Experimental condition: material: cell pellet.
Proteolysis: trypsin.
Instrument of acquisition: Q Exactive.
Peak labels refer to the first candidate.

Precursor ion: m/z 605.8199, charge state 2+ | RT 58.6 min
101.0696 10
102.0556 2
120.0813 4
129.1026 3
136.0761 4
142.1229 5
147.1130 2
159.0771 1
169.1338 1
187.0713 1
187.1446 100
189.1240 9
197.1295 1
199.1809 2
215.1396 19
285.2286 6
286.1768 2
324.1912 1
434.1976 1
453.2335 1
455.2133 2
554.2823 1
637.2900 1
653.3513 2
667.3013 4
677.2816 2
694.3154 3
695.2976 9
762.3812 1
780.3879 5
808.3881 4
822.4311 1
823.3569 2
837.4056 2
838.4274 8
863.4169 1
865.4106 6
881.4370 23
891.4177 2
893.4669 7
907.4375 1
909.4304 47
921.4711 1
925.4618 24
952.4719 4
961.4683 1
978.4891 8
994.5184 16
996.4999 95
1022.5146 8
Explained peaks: 189.1240 [y2 +LG] | 453.2335 [y4 +E[Cation:Na]I] | 554.2823 [y5 +T] | 653.3513 [y6 +V] | 838.4274 [y8 +GQ] | 925.4618 [y9 +S] | 996.4999 [y10 +A] | 215.1396 [b2 +TI] | 286.1768 [b3 +A] | 909.4304 [b9] | 1022.5146 [b10 +I] | 978.4891 [y10-H2O] | 197.1295 [b2-H2O] | 891.4177 [b9-H2O] | 187.1446 [a2] | 881.4370 [a9] | 994.5184 [a10] | 159.0771 [int. AS] | 101.0696 [Imm-Q]
Peptide call: TIASGQVTEILG with a sodium ion in place of a proton (+21.982 Da); the site is not settled 0.90
Source protein: Elongation factor Tu (tufA, A0A0B7GXP9); Position in protein: 384-395; Precursor neutral mass: 1209.625 Da